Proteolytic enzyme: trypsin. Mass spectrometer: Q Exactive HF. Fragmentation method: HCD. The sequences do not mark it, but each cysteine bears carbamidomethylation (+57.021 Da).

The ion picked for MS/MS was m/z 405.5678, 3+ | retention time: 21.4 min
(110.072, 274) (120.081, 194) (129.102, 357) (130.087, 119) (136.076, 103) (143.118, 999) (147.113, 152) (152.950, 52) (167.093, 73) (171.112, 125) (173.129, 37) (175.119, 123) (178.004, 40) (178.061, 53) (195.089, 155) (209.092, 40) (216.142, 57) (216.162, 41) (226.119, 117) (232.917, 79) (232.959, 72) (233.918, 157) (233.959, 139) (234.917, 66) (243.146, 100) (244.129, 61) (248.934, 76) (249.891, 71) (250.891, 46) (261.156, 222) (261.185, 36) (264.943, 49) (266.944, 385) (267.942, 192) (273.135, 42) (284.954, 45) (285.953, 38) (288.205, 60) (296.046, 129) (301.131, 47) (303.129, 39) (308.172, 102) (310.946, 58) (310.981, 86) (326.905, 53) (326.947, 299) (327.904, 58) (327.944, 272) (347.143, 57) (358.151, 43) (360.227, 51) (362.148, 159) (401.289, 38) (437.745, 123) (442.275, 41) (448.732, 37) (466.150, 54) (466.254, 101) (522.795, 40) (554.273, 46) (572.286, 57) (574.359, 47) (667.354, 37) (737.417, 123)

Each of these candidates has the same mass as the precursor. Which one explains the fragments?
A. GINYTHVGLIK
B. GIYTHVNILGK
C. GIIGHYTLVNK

C (GIIGHYTLVNK).

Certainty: secure, 99%
Peak labels:
147.113 → y1 +K
261.156 → y2 +N
360.227 → y3 +V
574.359 → y5 +TL
737.417 → y6 +Y
437.745 → y7 2+ +H
466.254 → y8 2+ +G
522.795 → y9 2+ +I
171.112 → b2 +GI
129.102 → y1-H2O
130.087 → y1-NH3
243.146 → y2-H2O
244.129 → y2-NH3
143.118 → a2
308.172 → int. IGH
358.151 → int. GHY
110.072 → imm. H
136.076 → imm. Y